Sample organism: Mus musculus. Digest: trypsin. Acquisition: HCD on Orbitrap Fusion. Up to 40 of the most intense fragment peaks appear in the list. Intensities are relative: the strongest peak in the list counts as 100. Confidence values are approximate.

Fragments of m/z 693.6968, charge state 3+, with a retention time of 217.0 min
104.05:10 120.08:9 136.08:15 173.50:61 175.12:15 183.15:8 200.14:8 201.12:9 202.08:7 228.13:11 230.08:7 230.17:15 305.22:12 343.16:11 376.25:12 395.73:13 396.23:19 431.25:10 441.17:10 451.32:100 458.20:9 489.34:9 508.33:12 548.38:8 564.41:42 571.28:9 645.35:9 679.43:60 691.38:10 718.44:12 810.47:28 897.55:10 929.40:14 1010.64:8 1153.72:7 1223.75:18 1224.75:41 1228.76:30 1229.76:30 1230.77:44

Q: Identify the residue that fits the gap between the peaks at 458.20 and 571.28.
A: Gap: 113.08 | Match: leucine or isoleucine (L/I) | Residue mass: 113.08

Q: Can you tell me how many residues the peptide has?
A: The peptide is 15 residues long.

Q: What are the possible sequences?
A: SNQQLENDLNLMDIK(tmtpro)
Match confidence: very high
Other candidates: none in contention

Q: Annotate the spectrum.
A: immonium M at 104.05, b2+ at 202.08, tag ion at 305.22, int(NDL) at 343.16, b4-NH3+ at 441.17, y1+ at 451.32, b4+ at 458.20, y2+ at 564.41, b5+ at 571.28, y3+ at 679.43, y4+ at 810.47, b8+ at 929.40

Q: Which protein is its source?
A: Ras GTPase-activating-like protein IQGAP1 (Iqgap1, Q9JKF1), residues 902 to 916.

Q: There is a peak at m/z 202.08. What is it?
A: Ion: b2+. m/z: 202.08. Corresponds to the first 2 residues (SN), charge 1+.